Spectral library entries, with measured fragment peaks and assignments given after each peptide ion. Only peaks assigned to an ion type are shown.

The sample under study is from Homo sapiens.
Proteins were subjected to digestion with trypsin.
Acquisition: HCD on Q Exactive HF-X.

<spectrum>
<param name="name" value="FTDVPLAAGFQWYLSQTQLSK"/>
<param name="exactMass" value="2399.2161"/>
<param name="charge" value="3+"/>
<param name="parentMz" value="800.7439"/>
<peak_mz>183.149 197.127 211.143 216.097 221.128 234.144 249.123 276.134 282.181 346.139 347.228 353.218 364.150 435.223 463.219 576.337 704.385 791.425 1067.577 1147.577 1253.641</peak_mz>
<abundance>26 13 19 21 15 24 21 15 25 31 18 14 67 30 24 31 17 100 49 21 28</abundance>
<ion>"int PL-CO" "int VP" "int PL" "int SQ" "a2" "y2" "b2" "int FQ" "int PLA" "b3-H2O" "y3" "int PLAA" "b3" "a4" "b4" "y5" "y6" "y7" "y9" "b11" "y10"</ion>
</spectrum>
Est. probability: 0.99